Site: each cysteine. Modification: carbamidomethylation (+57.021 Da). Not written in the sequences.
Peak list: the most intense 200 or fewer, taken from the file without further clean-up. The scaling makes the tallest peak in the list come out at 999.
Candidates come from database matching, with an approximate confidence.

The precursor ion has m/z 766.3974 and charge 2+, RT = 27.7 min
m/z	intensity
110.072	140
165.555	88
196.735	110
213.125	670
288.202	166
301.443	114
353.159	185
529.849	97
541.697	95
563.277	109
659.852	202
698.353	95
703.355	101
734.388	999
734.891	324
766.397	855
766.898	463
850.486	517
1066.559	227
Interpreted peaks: y2 +IR (288.202) | y8 (850.486) | y10 +SE (1066.559) | b3 +TNH (353.159) | precursor++ (766.397) | immonium H (110.072) | precursor++ M+1 (766.898)
Best candidate: TNHLSEPPPGVDIR - 90%
PTMs: none | Calculated monoisotopic mass: 1530.7791 Da | Error: +0.8 ppm | Matched intensity: 46% | Bond coverage: 4 of 13 | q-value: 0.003 | Observed mass: 1530.780 Da | Order not shown by the fragments: T1-H3, S5-E6, P7-D12, I13-R14

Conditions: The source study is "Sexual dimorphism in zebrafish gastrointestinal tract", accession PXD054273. Taxon: Danio rerio. Recorded for this sample: material: gastrointestinal tract. Cleaved with trypsin. Setup: Q Exactive HF, HCD.